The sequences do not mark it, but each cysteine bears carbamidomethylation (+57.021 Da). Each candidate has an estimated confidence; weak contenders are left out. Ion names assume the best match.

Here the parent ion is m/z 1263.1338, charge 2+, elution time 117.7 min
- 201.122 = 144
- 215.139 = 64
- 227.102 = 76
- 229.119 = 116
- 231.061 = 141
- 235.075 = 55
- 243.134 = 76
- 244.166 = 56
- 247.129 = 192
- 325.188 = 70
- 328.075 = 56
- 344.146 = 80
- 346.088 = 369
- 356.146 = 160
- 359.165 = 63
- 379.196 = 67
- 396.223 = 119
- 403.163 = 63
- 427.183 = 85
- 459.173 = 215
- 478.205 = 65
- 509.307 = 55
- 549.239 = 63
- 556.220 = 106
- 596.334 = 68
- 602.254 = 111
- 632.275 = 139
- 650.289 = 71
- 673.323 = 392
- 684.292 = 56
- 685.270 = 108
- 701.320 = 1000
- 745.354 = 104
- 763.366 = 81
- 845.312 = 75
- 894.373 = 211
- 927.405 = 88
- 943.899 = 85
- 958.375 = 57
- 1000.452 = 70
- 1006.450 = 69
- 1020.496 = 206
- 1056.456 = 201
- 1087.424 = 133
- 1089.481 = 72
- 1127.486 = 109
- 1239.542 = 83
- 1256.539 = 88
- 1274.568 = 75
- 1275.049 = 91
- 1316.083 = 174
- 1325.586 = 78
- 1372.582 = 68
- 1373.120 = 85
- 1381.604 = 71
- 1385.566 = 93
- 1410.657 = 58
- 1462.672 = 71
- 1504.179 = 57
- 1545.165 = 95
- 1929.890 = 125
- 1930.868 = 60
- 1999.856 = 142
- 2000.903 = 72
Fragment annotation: {"325.19": "b3", "379.20": "b4-NH3", "396.22": "b4", "509.31": "b5", "596.33": "b6", "1000.45": "y17-NH3++", "1020.50": "y8", "1462.67": "y12", "1929.89": "y16"}
Proposed peptides:
  NPLALSPEQLAQQDPETLEEFR (90%)
PTMs: none
Elemental formula: C110H173N29O39
Explained intensity: 11%

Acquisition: Protein cleavage by trypsin. Peptides were fragmented with HCD.